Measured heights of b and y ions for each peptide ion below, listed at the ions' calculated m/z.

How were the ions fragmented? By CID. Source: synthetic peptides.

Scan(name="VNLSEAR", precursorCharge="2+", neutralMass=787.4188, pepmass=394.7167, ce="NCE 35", MZ=[175.119,214.119,231.619,246.156,288.161,327.203,345.182,375.199,414.235,462.231,543.277,575.315,614.314,689.358], intensity=[3,66,1,13,4,30,4,38,4,73,3,100,1,14], annotation=["y1","b2","y4++","y2","y5++","b3","y6++","y3","b4","y4","b5","y5","b6","y6"])

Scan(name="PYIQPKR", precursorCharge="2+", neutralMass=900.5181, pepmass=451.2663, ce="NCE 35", MZ=[175.119,261.123,264.666,303.214,321.208,364.211,374.207,400.267,402.740,502.266,528.325,599.319,641.409,727.414,804.473], intensity=[13,49,1,2,9,1,21,52,22,17,43,1,100,7,16], annotation=["y1","b2","y4++","y2","y5++","b6++","b3","y3","y6++","b4","y4","b5","y5","b6","y6"])

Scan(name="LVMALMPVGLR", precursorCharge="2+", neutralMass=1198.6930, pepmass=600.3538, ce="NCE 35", MZ=[175.119,213.160,271.176,288.203,336.697,344.200,345.224,415.237,444.293,494.278,528.321,541.346,543.812,659.362,672.386,756.415,785.470,855.483,856.507,912.505,987.548,1025.589,1086.616], intensity=[1,10,1,1,1,8,6,21,2,55,55,100,1,65,89,2,43,4,25,1,39,4,1], annotation=["y1","b2","y5++","y2","y6++","b3","y3","b4","y4","y9++","b5","y5","y10++","b6","y6","b7","y7","b8","y8","b9","y9","b10","y10"])

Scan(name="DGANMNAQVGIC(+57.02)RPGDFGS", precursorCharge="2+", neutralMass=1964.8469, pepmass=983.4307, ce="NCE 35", MZ=[310.140,358.136,425.167,482.188,489.176,533.243,579.241,603.219,646.806,674.256,682.325,694.314,735.342,739.346,742.840,771.351,802.315,804.867,828.865,861.888,895.373,897.406,901.383,902.399,925.917,930.909,958.405], intensity=[1,2,1,2,10,1,62,5,2,15,2,2,50,2,4,13,17,5,19,18,100,14,59,56,35,58,14], annotation=["y3","b4","y4","y5","b5","y10++","y6","b6","y12++","b7","y13++","b13++","y7","y14++","b14++","b15++","b8","y15++","b16++","y16++","y8","y17++","b9","b17++","y18++","b18++","b10"])

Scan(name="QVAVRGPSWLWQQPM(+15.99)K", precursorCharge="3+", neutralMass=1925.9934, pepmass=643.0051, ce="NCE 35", MZ=[228.134,260.133,277.674,294.148,299.171,306.185,324.163,391.201,398.227,398.240,417.202,473.744,491.267,519.260,547.809,554.341,566.784,610.300,611.362,640.849,647.318,658.826,687.337,704.878,708.415,765.388,768.907,795.447,814.922,817.434,833.397,850.440,890.951,899.975,946.482,981.526,1094.611,1132.561,1219.593,1280.690,1316.646,1373.667], intensity=[4,1,1,1,3,1,2,32,1,1,25,42,3,21,7,1,10,5,2,1,6,1,3,4,1,14,4,2,9,2,84,100,5,3,12,2,2,2,1,1,1,1], annotation=["b2","y4++","b5++","y2","b3","b6++","y5++","y3","b8++","b4","y6++","y7++","b9++","y4","b10++","b5","y8++","y9++","b6","b11++","y5","y10++","y11++","b12++","b7","y12++","b13++","b8","y13++","b14++","y6","y14++","b15++","y15++","y7","b9","b10","y8","y9","b11","y10","y11"])